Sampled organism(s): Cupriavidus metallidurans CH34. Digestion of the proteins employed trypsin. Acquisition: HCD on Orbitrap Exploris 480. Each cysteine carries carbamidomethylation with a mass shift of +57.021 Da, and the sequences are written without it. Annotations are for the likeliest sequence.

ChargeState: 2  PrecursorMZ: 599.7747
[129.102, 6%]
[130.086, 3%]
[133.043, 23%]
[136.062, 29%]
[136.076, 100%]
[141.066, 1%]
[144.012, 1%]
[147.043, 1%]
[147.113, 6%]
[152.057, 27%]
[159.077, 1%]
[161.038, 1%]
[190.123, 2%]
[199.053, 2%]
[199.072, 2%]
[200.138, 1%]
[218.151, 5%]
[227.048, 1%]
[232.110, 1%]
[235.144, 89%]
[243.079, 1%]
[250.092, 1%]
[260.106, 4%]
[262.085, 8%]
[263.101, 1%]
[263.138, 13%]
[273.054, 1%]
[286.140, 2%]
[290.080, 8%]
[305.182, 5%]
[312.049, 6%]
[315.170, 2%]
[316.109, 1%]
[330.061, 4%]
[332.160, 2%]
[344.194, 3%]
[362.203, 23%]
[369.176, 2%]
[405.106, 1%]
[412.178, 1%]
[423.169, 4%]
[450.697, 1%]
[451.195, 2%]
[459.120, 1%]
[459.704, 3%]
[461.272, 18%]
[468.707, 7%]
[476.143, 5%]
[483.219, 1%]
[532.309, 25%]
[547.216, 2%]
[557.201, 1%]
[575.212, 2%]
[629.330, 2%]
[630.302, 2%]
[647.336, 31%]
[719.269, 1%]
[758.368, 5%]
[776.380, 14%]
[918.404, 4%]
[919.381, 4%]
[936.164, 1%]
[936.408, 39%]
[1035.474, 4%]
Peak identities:
m/z 129.102: y1-H2O
m/z 130.086: y1-NH3
m/z 133.043: immonium C(cam)
m/z 136.076: immonium Y
m/z 141.066: internal-SA-H2O
m/z 147.113: y1
m/z 159.077: internal-SA
m/z 200.138: y2-H2O
m/z 218.151: y2
m/z 232.110: internal-VC-CO
m/z 235.144: a2
m/z 260.106: internal-VC
m/z 262.085: internal-CE-CO
m/z 263.138: b2
m/z 286.140: internal-N[Deamidated]AV
m/z 290.080: internal-CE
m/z 305.182: y3
m/z 344.194: y4-H2O
m/z 362.203: y4
m/z 405.106: internal-CEN[Deamidated]
m/z 423.169: b3
m/z 459.704: y9-H2O++
m/z 461.272: y5
m/z 468.707: y9++
m/z 476.143: internal-CEN[Deamidated]A
m/z 532.309: y6
m/z 629.330: y7-H2O
m/z 647.336: y7
m/z 758.368: y8-H2O
m/z 776.380: y8
m/z 918.404: y9-H2O
m/z 919.381: y9-NH3
m/z 936.408: y9
m/z 1035.474: y10
Plausible peptides:
#1 YVCEN[Deamidated]AVGSAK, probability 99%
PTMs: deamidation on N5
Chemical formula: C50H79N13O19S
Theoretical neutral mass: 1197.5336 Da
Share of listed intensity explained: 82%
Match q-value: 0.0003
Organism: Cupriavidus metallidurans
Observed mass: 1197.535 Da
Order not fixed by the main ion series: none